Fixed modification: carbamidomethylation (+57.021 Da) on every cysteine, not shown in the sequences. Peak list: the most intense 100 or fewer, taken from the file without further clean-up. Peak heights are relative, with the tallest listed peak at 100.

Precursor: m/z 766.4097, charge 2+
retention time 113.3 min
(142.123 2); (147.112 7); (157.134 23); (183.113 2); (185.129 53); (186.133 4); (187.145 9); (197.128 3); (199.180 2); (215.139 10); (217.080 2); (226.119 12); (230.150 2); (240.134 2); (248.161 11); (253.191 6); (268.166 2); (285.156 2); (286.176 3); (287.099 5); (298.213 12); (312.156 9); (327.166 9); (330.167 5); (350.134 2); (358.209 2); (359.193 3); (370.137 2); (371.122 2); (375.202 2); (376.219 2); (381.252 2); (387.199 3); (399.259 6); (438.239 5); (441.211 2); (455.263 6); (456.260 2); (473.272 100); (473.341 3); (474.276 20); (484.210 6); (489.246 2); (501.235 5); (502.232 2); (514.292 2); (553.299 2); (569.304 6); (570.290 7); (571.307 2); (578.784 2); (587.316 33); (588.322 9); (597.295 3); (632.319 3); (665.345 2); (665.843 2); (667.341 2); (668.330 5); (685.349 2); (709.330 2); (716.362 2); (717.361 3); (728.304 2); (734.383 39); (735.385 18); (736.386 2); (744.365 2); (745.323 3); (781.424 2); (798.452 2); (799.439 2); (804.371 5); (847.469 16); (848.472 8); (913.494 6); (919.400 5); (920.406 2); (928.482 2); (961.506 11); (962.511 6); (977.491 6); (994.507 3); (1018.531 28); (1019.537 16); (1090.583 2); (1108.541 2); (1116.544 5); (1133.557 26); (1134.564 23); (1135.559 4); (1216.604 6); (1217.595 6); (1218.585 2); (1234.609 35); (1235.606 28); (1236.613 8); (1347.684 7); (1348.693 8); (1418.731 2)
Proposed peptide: LALTDGNLFNPQTK
Confidence: 99%
Other possibilities: none close
Precursor mass error: +0.4 ppm
Intensity explained: 87%
Bond coverage: 13 of 13
Source protein: Uncharacterized protein (B9G79_05660, A0A1Z3N6I4)
Residues: 384-397
Explained peaks: {"147.11": "y1", "248.16": "y2", "376.22": "y3", "473.27": "y4", "587.32": "y5", "734.38": "y6", "847.47": "y7", "961.51": "y8", "1018.53": "y9", "1133.56": "y10", "1234.61": "y11", "1347.68": "y12", "1418.73": "y13", "185.13": "b2", "298.21": "b3", "399.26": "b4", "514.29": "b5", "571.31": "b6", "685.35": "b7", "230.15": "y2-18", "358.21": "y3-18", "359.19": "y3-17", "455.26": "y4-18", "569.30": "y5-18", "570.29": "y5-17", "717.36": "y6-17", "1116.54": "y10-17", "1216.60": "y11-18", "665.35": "y12-18^2", "665.84": "y12-17^2", "381.25": "b4-18", "553.30": "b6-18", "667.34": "b7-18", "668.33": "b7-17", "928.48": "b9-17", "157.13": "a2", "187.15": "internal LT-28", "197.13": "internal LT-18", "215.14": "internal LT", "217.08": "internal TD", "226.12": "internal PQ", "268.17": "internal ALT-18", "285.16": "internal GNL", "286.18": "internal ALT", "287.10": "internal DGN", "312.16": "internal LTD-18", "327.17": "internal PQT", "330.17": "internal LTD", "375.20": "internal NLF", "441.21": "internal NPQT", "489.25": "internal NLFN", "186.13": "b2 iso1", "474.28": "y4 iso1", "588.32": "y5 iso1", "735.39": "y6 iso1", "736.39": "y6 iso2", "848.47": "y7 iso1", "962.51": "y8 iso1", "1019.54": "y9 iso1", "1134.56": "y10 iso1", "1135.56": "y10 iso2", "1235.61": "y11 iso1", "1236.61": "y11 iso2", "1348.69": "y12 iso1"}

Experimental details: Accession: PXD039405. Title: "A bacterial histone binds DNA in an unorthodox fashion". Cleaved with trypsin. Ions fragmented via HCD.